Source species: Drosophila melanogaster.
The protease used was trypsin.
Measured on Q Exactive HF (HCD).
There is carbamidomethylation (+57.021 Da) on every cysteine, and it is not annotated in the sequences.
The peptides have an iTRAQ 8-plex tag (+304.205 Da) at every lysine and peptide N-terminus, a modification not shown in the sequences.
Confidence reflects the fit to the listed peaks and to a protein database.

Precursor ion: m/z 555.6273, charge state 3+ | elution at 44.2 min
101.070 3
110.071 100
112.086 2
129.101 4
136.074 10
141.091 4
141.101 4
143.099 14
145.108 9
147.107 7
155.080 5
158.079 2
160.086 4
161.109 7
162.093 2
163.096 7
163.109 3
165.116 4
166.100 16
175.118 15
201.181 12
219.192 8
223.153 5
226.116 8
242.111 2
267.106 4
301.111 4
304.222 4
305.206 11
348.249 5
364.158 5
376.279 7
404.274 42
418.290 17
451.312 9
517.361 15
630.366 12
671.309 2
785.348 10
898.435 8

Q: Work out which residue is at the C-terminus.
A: Arginine, i.e. R.

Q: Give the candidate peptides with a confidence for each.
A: VPEHLNDAYFR, 0.99

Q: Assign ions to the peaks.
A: 110.071 imm H | 112.086 imm R-NH3 | 136.074 imm Y | 175.118 y1 | 267.106 int. EH | 301.111 int. NDA | 364.158 int. PEH | 376.279 a1 | 404.274 b1 | 630.366 b3 | 671.309 y5 | 785.348 y6 | 898.435 y7

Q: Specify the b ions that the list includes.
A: b1 and b3.

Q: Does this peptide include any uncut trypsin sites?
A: It has none.

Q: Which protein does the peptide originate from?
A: Large ribosomal subunit protein eL6 (RpL6, Q9V9W3), residues 178 to 188.